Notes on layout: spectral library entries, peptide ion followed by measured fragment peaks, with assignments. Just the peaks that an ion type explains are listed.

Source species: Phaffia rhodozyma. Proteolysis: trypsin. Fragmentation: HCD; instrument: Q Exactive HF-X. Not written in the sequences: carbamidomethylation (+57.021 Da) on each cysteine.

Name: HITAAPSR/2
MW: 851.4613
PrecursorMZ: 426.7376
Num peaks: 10
110.071 55 immonium H
175.119 24 y1+
223.155 80 a2+
226.119 7 internal TAA-H2O
244.129 5 internal TAA
251.150 41 b2+
342.177 12 y3-NH3+
501.278 11 y5+
602.325 100 y6+
715.409 29 y7+
Reliability: 99%